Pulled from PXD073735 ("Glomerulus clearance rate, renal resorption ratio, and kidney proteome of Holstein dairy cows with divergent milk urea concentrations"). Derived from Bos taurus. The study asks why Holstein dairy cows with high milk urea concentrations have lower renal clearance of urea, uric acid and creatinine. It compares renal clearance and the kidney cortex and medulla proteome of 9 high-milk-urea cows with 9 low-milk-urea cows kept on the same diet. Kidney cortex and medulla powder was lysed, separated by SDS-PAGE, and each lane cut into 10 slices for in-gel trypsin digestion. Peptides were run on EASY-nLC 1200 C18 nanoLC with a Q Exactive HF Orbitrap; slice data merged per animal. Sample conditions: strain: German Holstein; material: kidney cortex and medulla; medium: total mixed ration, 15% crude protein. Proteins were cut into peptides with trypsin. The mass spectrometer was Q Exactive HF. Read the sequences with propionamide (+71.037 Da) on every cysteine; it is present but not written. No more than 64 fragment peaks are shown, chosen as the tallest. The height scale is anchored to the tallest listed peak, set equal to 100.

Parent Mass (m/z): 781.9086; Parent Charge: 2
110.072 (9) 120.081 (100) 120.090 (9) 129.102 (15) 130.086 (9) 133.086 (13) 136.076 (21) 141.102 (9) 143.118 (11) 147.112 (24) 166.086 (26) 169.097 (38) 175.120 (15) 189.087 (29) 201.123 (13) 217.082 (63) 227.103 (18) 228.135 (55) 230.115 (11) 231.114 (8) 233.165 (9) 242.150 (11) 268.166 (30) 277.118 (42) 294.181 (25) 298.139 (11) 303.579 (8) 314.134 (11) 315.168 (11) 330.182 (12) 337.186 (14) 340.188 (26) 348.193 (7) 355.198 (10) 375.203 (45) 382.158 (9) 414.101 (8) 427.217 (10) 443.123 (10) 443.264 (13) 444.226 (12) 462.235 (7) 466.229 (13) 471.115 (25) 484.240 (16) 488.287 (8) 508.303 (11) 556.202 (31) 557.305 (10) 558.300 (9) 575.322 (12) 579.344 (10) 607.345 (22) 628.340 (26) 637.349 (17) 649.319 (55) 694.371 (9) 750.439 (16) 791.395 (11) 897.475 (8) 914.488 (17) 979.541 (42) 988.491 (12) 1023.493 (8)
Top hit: LNFLSPELPAVSEF, probability 99%
Elemental formula: C74H111N15O22
Calculated mass: 1561.8028 Da
Share of listed intensity explained: 46%
Protein match: Trifunctional enzyme subunit beta, mitochondrial (HADHB, O46629)
Protein positions: 205-218
Species: Bos taurus
Measured neutral mass: 1561.803 Da
Annotated peaks: 166.086 -> y1, 382.158 -> y3, 649.319 -> y6, 988.491 -> y9, 228.135 -> b2, 375.203 -> b3, 488.287 -> b4, 575.322 -> b5, 914.488 -> b8, 277.118 -> y2-H2O, 557.305 -> b5-H2O, 558.300 -> b5-NH3, 897.475 -> b8-NH3, 268.166 -> internal PAV, 314.134 -> internal SPE, 330.182 -> internal FLS-H2O, 340.188 -> internal PEL, 348.193 -> internal FLS, 355.198 -> internal PAVS, 427.217 -> internal LSPE, 462.235 -> internal NFLS, 484.240 -> internal PAVSE, 607.345 -> internal PELPAV, 120.081 -> imm(F)